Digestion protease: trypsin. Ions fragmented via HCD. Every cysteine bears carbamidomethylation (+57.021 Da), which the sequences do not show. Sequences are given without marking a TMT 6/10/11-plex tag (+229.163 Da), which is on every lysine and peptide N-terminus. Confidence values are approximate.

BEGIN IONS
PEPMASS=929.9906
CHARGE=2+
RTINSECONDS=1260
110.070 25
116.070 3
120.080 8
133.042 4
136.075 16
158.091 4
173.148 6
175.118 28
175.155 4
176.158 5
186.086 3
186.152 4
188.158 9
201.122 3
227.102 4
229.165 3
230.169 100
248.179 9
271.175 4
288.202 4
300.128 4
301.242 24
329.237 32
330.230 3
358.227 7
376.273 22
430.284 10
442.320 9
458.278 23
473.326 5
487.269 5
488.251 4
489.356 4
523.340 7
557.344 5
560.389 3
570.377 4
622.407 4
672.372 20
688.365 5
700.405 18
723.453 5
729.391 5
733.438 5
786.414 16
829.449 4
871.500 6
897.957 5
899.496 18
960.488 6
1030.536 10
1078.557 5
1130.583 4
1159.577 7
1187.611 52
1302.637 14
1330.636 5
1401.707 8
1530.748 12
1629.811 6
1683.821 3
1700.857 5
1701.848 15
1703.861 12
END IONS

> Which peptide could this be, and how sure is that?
{"VEVDGGIMEGGGQILR": 0.99}

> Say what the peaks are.
175.118 = y1+, 288.202 = y2+, 700.405 = y7+, 829.449 = y8+, 960.488 = y9+, 1130.583 = y11+, 1187.611 = y12+, 1302.637 = y13+, 1401.707 = y14+, 1530.748 = y15+, 329.237 = b1+, 458.278 = b2+, 557.344 = b3+, 672.372 = b4+, 729.391 = b5+, 786.414 = b6+, 899.496 = b7+, 1030.536 = b8+, 1159.577 = b9+, 1330.636 = b12+, 158.091 = y1-NH3+, 271.175 = y2-NH3+, 301.242 = a1+, 430.284 = a2+, 871.500 = a7+, 186.086 = int(GQ), 300.128 = int(GGGQ), 230.169 = whole tag